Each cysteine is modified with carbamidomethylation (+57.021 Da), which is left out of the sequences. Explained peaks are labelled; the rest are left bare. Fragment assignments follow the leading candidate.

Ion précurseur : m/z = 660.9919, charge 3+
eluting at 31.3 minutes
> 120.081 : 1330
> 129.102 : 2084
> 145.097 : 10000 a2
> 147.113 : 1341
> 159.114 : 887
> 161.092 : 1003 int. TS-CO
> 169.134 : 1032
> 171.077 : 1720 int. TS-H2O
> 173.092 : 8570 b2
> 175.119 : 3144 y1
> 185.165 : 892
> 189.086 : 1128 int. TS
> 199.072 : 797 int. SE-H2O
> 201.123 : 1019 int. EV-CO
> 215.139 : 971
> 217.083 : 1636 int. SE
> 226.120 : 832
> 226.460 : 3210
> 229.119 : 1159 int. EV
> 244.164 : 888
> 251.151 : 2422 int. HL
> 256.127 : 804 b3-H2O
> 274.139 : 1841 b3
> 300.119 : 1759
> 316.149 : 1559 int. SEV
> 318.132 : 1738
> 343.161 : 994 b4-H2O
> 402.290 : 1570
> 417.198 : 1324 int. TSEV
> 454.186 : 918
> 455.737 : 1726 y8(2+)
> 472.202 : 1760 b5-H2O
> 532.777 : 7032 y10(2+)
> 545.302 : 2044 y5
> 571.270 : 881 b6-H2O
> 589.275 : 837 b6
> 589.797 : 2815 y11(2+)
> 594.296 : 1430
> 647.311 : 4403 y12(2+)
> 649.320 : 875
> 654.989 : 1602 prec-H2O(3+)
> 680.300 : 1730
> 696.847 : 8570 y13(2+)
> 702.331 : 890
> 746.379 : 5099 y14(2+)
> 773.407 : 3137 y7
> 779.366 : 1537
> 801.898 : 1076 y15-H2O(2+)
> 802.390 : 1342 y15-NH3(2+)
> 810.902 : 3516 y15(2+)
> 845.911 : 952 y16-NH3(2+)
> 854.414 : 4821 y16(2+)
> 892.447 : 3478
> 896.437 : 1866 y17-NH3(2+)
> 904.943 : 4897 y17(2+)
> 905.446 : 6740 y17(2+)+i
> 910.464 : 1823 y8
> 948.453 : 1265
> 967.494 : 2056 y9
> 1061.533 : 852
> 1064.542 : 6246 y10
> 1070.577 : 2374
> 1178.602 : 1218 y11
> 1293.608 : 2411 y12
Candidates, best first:
- TATSEVVDNPGHLDAALDR	near certain
Mods: none
Chemical formula: C82H133N25O32
Calculated monoisotopic mass: 1979.9548 Da
Precursor mass error: -0.5 ppm
Bonds covered: 13 of 18
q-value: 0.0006

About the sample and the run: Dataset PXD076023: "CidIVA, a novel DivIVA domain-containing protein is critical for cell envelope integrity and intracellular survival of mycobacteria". FLAG immunoprecipitation from cell lysates; reduction with TCEP, alkylation with iodoacetamide, trypsin digestion 16 h at 37 °C, C18 cleanup; LC-MS/MS on Orbitrap, Proteome Discoverer results. Sample details: organism: Mycobacterium smegmatis; material: cell lysate immunoprecipitate; treatment: anti-FLAG pull-down; time: 12 h growth. The digest was prepared with trypsin. Precursors were fragmented using HCD; instrument: orbitrap.